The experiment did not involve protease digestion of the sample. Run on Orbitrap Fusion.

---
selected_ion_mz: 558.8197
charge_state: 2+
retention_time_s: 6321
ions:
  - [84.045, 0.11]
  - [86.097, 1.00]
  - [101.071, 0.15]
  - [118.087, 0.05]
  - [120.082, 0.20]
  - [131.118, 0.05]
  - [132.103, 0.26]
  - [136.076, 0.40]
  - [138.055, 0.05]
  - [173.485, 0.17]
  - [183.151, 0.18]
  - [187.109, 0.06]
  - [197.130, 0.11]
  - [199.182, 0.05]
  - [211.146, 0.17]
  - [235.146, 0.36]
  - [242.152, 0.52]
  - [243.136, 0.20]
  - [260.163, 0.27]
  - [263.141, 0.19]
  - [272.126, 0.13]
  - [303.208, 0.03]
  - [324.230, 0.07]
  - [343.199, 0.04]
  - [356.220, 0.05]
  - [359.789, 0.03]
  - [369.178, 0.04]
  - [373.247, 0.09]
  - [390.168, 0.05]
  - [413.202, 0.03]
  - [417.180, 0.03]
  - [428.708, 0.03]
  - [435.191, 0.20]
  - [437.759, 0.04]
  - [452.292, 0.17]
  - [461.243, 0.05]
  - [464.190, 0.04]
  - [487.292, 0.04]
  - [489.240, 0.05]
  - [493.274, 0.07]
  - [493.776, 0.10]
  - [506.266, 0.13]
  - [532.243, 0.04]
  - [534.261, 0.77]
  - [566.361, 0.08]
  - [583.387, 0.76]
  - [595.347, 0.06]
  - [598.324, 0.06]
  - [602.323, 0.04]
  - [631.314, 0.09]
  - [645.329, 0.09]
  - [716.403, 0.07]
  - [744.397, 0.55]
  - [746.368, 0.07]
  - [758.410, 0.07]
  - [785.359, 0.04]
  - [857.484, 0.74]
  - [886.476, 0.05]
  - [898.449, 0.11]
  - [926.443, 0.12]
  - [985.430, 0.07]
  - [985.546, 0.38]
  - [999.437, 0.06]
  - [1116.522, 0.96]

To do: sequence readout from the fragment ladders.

In neutral form, the 2+ precursor at m/z 558.8197 has a mass of 1115.625 Da.

y ions: C-terminus first, starting mass water plus a proton (19.018):
y1 132.103: +113.085 = L/I
y2 260.163: +128.060 = Q
y3 373.247: +113.084 = L/I
y5 583.387: +210.140 = maybe L/I + P; order not shown
Delta mass, final y ion to intact peptide (MH+): 533.25 = an open gap

The b-ion series, read from the N-terminus, with a start of 1.007 (one proton):
b2 263.141: +262.134 = maybe V + Y; order not shown
b4 435.191: +172.050 = maybe D + G; order not shown
b5 534.261: +99.070 = V
b6 631.314: +97.053 = P
b7 744.397: +113.083 = L/I
b8 857.484: +113.087 = L/I
b9 985.546: +128.062 = Q
From the final b ion to the whole peptide (MH+ minus water): 113.08 = L/I

That gives (262.134 Da)(172.050 Da)VPLLQL; these steps do not settle the rest. Each L may be isoleucine.

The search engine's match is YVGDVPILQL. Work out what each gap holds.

- YV: calculated 262.132, observed 262.134
- GD: calculated 172.048, observed 172.050
Peptide mass: 1115.623 Da (calculated).

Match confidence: 0.99
Marked peaks: 132.10 -> y1+, 260.16 -> y2+, 373.25 -> y3+, 583.39 -> y5+, 263.14 -> b2+, 435.19 -> b4+, 534.26 -> b5+, 631.31 -> b6+, 744.40 -> b7+, 857.48 -> b8+, 985.55 -> b9+, 242.15 -> y2-H2O+, 243.14 -> y2-NH3+, 356.22 -> y3-NH3+, 566.36 -> y5-NH3+, 417.18 -> b4-H2O+, 235.15 -> a2+, 506.27 -> a5+, 716.40 -> a7+, 183.15 -> int. PI-CO, 197.13 -> int. VP, 211.15 -> int. PI, 272.13 -> int. VGD, 324.23 -> int. PIL, 369.18 -> int. GDVP, 452.29 -> int. PILQ, 84.05 -> immonium Q-NH3, 86.10 -> immonium L/I, 101.07 -> immonium Q, 136.08 -> immonium Y